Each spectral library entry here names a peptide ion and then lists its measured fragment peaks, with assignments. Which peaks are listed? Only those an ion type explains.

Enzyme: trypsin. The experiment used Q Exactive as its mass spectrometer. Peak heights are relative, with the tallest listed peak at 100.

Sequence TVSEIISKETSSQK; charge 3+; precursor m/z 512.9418
129.10 <33%> (y1-H2O)
130.09 <6%> (y1-NH3)
147.11 <7%> (y1)
171.08 <3%> (TS-H2O internal)
173.13 <100%> (a2)
183.11 <2%> (b2-H2O)
189.09 <14%> (TS internal)
199.07 <2%> (SE-H2O internal)
199.18 <7%> (II-CO internal)
201.12 <14%> (b2)
215.14 <4%> (EI-CO internal)
216.10 <1%> (SQ internal)
216.13 <5%> (SK internal)
217.08 <42%> (SE internal)
227.18 <2%> (II internal)
243.13 <2%> (EI internal)
257.16 <3%> (y2-H2O)
258.14 <5%> (y2-NH3)
275.17 <2%> (y2)
312.16 <2%> (SEI-H2O internal)
330.17 <18%> (SEI internal)
345.18 <2%> (y3-NH3)
362.20 <4%> (y3)
443.25 <2%> (SEII internal)
447.73 <4%> (y8++)
449.24 <5%> (y4)
504.27 <4%> (y9++)
533.26 <2%> (y5-NH3)
550.28 <9%> (y5)
560.81 <2%> (y10++)
661.31 <4%> (y6-H2O)
668.85 <3%> (y12++)
679.33 <10%> (y6)
807.42 <6%> (y7)
876.44 <3%> (y8-H2O)
877.43 <3%> (y8-NH3)
894.45 <22%> (y8)
989.52 <2%> (y9-H2O)
1007.54 <10%> (y9)
1120.62 <2%> (y10)
Chance of being right: 0.95

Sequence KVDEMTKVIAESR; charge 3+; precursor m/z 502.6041
158.09 <10%> (y1-NH3)
175.12 <38%> (y1)
245.12 <12%> (y2-NH3)
262.15 <69%> (y2)
344.15 <8%> (VDE internal)
376.12 <9%> (DEM internal)
391.19 <13%> (y3)
462.23 <60%> (y4)
575.31 <100%> (y5)
674.38 <51%> (y6)
704.32 <16%> (b6)
802.48 <14%> (y7)
903.53 <12%> (y8)
Chance of being right: 0.99

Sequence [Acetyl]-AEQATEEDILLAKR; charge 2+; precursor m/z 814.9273
155.08 <11%> (AT-H2O internal)
172.11 <9%> (QA-CO internal)
173.09 <11%> (AT internal)
175.12 <74%> (y1)
200.10 <15%> (QA internal)
201.12 <10%> (DI-CO internal)
213.09 <10%> (TE-H2O internal)
229.12 <9%> (DI internal)
231.10 <12%> (TE internal)
240.10 <96%> (EQ-H2O internal)
243.10 <100%> (b2)
258.11 <77%> (EQ internal)
311.14 <11%> (EQA-H2O internal)
329.15 <9%> (EQA internal)
353.14 <11%> (b3-H2O)
357.22 <7%> (y3-NH3)
371.16 <75%> (b3)
374.25 <51%> (y3)
442.19 <56%> (b4)
475.17 <7%> (TEED internal)
487.33 <42%> (y4)
525.23 <17%> (b5-H2O)
543.24 <10%> (b5)
594.34 <7%> (y10++)
600.42 <44%> (y5)
654.27 <11%> (b6-H2O)
684.88 <8%> (y12-H2O++)
685.38 <11%> (y12-H2O++ isotope)
713.50 <71%> (y6)
828.53 <46%> (y7)
939.57 <7%> (y8-H2O)
957.57 <60%> (y8)
1068.60 <11%> (y9-H2O)
1086.62 <52%> (y9)
1187.66 <90%> (y10)
1240.68 <8%> (y11-H2O)
1258.70 <56%> (y11)
1369.73 <8%> (y12-NH3)
Chance of being right: 0.99